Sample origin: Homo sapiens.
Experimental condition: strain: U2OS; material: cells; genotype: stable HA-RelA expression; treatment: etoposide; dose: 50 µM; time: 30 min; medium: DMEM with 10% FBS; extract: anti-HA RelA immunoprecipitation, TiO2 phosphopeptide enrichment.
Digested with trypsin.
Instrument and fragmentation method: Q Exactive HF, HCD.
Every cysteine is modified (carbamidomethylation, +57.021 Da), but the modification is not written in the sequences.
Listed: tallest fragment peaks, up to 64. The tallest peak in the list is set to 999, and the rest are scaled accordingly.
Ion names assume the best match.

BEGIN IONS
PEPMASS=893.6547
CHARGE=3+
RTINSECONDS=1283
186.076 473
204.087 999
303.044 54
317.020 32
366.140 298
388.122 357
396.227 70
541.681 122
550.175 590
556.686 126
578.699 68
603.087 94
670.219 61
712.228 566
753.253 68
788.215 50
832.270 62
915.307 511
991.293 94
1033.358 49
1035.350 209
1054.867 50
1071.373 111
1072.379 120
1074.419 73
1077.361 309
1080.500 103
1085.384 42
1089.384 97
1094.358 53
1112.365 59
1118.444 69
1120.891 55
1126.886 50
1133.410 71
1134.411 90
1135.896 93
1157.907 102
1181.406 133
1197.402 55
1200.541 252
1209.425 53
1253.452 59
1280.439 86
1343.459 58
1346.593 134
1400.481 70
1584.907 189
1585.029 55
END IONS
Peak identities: no assignments
Likeliest peptide: unassigned
Measured neutral mass: 2677.942 Da